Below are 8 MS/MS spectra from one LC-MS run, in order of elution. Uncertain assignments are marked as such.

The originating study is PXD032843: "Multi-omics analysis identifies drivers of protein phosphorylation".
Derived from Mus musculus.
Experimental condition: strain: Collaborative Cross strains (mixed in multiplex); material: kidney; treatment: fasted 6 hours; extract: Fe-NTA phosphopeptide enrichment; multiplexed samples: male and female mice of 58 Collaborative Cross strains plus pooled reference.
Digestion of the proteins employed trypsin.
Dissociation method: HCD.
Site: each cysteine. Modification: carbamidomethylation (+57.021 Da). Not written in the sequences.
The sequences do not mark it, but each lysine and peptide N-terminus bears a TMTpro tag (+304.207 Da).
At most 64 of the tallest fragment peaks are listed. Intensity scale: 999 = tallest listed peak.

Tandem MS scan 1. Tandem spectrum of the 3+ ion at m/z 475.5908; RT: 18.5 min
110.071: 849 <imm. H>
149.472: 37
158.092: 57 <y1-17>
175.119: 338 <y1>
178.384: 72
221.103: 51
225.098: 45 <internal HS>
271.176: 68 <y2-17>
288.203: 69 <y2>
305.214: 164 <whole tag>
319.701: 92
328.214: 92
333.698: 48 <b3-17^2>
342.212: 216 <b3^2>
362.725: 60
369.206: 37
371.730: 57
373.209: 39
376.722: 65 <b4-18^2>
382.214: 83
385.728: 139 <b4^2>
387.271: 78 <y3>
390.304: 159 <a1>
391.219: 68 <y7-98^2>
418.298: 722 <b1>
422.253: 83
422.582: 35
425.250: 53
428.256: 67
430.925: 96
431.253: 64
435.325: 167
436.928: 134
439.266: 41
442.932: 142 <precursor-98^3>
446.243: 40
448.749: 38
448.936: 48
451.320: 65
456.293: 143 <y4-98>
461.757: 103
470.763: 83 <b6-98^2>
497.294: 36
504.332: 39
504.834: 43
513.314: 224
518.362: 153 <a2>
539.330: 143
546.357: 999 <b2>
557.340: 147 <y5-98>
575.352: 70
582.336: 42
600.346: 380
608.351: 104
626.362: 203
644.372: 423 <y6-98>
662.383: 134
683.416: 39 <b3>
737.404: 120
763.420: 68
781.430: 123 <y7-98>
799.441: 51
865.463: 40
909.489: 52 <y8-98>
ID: LQHSTS[Phospho]VLR (prob. 0.85); alternatively LQHS[Phospho]TSVLR (prob. 0.10)
Too few site-determining ions to place the modification firmly.

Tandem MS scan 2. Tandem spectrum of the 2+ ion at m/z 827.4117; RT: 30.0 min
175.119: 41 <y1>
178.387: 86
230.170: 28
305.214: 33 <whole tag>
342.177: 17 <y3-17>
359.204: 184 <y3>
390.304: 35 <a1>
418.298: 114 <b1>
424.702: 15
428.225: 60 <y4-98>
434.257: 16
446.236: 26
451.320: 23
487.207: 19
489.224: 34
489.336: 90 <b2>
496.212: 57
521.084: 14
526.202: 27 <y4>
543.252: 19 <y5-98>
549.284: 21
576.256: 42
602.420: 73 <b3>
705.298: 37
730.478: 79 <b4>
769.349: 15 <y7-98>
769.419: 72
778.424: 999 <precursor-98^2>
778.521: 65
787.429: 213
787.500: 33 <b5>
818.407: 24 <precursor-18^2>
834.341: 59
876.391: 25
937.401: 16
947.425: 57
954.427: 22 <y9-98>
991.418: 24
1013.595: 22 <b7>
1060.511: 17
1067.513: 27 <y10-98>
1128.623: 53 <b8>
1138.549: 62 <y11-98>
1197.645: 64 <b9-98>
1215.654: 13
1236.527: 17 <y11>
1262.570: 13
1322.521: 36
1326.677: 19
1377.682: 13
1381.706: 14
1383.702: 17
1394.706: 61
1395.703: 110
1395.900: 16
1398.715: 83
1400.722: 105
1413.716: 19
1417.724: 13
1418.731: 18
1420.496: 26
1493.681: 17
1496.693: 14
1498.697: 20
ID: LAIQGPEDS[Phospho]PSR (prob. 0.99)

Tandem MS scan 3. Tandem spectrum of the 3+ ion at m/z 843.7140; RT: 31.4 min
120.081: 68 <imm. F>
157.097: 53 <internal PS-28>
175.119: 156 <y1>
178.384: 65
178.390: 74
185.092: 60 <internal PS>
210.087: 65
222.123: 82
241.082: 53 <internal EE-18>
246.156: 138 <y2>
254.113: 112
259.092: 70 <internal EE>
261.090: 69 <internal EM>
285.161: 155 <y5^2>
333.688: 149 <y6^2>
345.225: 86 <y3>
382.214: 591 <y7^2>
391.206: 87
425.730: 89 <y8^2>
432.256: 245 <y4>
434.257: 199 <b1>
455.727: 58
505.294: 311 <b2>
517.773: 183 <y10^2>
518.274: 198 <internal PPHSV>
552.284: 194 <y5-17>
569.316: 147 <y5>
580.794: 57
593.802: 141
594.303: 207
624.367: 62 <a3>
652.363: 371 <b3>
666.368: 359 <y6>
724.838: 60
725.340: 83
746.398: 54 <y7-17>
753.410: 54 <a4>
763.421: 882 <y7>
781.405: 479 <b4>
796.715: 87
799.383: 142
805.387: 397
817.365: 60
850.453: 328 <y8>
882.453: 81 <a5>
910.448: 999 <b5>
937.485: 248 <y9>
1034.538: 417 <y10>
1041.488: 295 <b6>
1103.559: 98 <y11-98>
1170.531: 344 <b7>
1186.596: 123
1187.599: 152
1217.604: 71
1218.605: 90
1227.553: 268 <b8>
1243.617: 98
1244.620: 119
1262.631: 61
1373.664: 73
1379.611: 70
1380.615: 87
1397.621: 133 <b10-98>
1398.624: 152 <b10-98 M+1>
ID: EAFEEMEGTS[Phospho]PSSPPHSVAR (prob. 0.99)

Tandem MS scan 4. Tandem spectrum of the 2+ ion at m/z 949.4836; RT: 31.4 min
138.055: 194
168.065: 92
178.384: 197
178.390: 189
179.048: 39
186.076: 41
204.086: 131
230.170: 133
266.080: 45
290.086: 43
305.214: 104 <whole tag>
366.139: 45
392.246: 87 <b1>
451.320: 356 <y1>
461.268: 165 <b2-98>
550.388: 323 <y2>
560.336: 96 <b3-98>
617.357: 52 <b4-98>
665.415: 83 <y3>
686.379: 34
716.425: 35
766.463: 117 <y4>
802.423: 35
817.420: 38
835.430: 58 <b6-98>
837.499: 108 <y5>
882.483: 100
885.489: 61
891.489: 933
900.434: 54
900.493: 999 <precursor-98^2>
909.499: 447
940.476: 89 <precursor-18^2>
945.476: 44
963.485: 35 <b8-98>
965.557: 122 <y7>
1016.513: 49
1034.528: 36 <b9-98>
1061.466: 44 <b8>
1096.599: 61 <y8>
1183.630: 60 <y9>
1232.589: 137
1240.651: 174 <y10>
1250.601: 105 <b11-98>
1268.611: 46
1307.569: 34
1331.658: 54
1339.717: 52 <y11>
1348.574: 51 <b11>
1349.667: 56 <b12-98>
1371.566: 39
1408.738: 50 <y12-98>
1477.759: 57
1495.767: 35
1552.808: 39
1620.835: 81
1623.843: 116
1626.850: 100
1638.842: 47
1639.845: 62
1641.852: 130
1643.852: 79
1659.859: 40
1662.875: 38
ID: SS[Phospho]VGSMGAATDVK (prob. 0.98)

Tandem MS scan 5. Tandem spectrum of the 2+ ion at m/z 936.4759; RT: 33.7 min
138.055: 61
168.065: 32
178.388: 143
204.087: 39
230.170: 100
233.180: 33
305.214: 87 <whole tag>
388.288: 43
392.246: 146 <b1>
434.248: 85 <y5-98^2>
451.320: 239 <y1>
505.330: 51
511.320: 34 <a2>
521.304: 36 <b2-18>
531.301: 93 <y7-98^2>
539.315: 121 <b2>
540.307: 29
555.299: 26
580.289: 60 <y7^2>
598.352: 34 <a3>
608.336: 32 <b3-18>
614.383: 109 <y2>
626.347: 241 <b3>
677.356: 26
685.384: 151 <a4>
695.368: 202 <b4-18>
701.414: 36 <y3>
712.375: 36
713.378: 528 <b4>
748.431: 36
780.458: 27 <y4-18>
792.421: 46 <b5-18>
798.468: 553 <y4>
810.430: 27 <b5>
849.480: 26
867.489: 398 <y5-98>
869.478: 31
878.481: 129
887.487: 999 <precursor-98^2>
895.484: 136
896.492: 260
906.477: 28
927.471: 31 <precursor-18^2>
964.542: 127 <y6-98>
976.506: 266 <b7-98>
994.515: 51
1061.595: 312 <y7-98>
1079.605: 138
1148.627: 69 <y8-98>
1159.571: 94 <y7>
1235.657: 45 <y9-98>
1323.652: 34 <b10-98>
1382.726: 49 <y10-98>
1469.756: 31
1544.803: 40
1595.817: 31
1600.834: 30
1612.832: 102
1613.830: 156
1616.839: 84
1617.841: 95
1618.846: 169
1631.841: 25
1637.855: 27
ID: SFSSPPS[Phospho]PSYK (prob. 0.99)

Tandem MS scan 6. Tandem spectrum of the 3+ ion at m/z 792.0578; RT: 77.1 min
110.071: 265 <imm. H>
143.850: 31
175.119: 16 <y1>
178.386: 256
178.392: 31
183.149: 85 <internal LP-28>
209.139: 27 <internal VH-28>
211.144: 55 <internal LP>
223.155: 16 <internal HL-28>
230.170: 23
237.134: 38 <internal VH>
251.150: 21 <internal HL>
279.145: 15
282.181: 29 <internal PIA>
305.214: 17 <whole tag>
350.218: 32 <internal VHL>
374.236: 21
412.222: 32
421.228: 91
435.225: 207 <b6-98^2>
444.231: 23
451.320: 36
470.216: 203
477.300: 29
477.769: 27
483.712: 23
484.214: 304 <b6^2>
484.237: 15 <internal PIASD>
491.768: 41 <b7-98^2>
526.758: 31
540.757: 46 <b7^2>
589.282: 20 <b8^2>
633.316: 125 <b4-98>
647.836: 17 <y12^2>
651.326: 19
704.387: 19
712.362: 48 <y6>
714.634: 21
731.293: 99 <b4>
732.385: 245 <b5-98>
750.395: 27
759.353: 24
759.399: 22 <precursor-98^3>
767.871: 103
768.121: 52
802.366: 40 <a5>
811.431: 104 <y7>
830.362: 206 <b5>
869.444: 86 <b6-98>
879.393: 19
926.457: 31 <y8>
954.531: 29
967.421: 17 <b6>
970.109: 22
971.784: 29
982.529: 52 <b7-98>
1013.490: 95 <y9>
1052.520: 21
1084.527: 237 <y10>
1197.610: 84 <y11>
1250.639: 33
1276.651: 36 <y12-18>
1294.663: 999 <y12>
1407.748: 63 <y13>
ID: S[Phospho]SGDVHLPIASDVSTFTTR (prob. 0.80); alternatively SS[Phospho]GDVHLPIASDVSTFTTR (prob. 0.20)
Too few site-determining ions to place the modification firmly.

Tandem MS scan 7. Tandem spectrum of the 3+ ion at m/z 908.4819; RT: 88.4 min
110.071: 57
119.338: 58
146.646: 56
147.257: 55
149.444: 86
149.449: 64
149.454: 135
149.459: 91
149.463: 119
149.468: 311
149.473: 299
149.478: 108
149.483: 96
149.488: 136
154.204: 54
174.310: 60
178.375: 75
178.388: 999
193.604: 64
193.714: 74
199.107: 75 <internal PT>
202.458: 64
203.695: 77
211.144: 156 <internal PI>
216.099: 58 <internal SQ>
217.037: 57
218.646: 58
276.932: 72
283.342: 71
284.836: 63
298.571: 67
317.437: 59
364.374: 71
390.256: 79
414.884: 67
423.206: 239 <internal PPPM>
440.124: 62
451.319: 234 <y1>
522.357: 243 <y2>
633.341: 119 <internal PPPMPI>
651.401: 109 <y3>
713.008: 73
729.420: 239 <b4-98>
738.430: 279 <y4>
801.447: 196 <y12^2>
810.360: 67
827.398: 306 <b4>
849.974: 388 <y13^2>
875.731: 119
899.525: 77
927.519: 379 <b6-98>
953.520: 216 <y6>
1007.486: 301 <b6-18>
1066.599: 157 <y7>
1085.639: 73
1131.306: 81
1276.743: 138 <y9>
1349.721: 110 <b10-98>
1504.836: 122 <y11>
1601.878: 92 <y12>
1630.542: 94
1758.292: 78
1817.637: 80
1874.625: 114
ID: S[Phospho]LNQPTPPPMPILSQSEAK (prob. 0.99)

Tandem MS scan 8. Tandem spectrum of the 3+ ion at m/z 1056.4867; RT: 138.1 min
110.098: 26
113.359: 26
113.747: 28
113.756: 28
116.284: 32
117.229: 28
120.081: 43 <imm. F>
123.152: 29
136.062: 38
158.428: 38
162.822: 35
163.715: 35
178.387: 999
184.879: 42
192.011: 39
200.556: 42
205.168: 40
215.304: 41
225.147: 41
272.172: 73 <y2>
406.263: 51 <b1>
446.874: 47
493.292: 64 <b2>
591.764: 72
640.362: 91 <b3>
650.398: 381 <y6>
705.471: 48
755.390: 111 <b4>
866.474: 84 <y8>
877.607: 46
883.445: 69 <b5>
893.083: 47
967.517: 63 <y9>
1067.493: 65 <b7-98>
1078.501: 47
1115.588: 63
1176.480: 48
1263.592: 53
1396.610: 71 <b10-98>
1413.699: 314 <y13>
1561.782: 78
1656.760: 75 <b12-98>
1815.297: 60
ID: TSFDQDS[Phospho]DVDIFPSDFTSEPPALPR (prob. 0.99)